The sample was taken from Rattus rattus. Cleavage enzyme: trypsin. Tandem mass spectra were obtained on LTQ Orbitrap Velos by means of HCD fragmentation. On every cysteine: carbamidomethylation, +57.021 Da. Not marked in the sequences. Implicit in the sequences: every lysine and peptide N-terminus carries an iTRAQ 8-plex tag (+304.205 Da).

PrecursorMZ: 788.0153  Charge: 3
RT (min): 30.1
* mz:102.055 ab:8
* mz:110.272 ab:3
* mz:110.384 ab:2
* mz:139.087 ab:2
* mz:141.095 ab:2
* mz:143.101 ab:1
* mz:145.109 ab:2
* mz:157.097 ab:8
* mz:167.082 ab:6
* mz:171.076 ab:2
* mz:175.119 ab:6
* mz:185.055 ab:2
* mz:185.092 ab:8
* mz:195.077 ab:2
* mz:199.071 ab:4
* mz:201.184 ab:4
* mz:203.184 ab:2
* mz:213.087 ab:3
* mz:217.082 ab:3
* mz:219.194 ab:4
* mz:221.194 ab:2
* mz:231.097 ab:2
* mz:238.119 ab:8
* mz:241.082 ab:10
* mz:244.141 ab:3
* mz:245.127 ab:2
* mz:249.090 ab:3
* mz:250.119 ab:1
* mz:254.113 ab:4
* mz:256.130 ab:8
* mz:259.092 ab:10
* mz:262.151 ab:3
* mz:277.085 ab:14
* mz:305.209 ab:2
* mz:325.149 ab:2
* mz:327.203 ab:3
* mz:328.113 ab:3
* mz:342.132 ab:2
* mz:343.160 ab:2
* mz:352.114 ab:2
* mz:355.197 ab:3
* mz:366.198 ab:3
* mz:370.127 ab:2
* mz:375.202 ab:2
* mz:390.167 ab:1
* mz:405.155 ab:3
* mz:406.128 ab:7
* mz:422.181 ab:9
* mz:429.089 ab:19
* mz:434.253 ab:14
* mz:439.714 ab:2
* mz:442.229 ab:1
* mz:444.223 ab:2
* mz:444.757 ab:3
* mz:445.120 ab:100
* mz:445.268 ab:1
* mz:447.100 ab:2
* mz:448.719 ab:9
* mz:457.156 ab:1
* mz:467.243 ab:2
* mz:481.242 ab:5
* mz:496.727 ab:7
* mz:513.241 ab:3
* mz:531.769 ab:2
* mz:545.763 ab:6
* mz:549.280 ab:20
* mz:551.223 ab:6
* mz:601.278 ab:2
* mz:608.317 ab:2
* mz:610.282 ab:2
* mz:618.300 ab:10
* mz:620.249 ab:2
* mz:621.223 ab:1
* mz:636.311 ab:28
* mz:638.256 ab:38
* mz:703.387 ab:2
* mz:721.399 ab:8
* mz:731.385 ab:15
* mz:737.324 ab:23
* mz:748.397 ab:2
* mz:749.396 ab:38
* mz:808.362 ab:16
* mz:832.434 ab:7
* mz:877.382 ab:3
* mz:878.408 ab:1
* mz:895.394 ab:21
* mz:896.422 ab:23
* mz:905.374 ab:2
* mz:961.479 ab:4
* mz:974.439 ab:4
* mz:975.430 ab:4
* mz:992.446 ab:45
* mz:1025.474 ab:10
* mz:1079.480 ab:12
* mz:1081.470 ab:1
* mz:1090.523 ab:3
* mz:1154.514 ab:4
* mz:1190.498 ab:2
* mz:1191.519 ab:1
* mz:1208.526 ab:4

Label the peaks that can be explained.
175.119 = y1 +R; 262.151 = y2 +S; 422.181 = y3 +C; 551.223 = y4 +E; 638.256 = y5 +S; 737.324 = y6 +V; 808.362 = y7 +A; 895.394 = y8 +S; 992.446 = y9 +P; 496.727 = y9 2+; 1079.480 = y10 +S; 1208.526 = y11 +E; 434.253 = b1 +E; 549.280 = b2 +D; 636.311 = b3 +S; 749.396 = b4 +I; 1025.474 = b6 +M[+15.9949]E; 1154.514 = b7 +E; 244.141 = y2-H2O; 245.127 = y2-NH3; 405.155 = y3-NH3; 620.249 = y5-H2O; 621.223 = y5-NH3; 877.382 = y8-H2O; 974.439 = y9-H2O; 1190.498 = y11-H2O; 618.300 = b3-H2O; 731.385 = b4-H2O; 832.434 = b5-CH4SO; 961.479 = b6-CH4SO; 1090.523 = b7-CH4SO; 608.317 = a3; 721.399 = a4; 157.097 = internal SP-CO; 167.082 = internal SP-H2O; 185.092 = internal SP; 199.071 = internal ES-H2O; 217.082 = internal ES; 231.097 = internal EE-CO; 238.119 = internal PSA-H2O; 241.082 = internal EE-H2O; 249.090 = internal M[+15.9949]E-CO; 256.130 = internal PSA; 259.092 = internal EE; 277.085 = internal M[+15.9949]E; 343.160 = internal SPSA; 355.197 = internal PSAV; 390.167 = internal IM[+15.9949]E; 406.128 = internal M[+15.9949]EE; 442.229 = internal PSAVS; 102.055 = imm(E); 305.209 = intact tag; 975.430 = y9-H2O isotope; 1191.519 = y11-H2O isotope

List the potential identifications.
EDSIM[+15.9949]EEESPSAVSECSR
Probability correct: 99%

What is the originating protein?
E3 ubiquitin-protein ligase (Ubr1, D5MTG9, Rattus norvegicus), residues 1065 to 1082; it is shared, with other genes numbering 1.

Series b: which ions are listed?
b1, b2, b3, b4, b6 and b7.

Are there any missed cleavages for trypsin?
Missed cleavages: none.

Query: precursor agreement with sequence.
The m/z should be 788.0158 in theory, so the error is -0.6 ppm.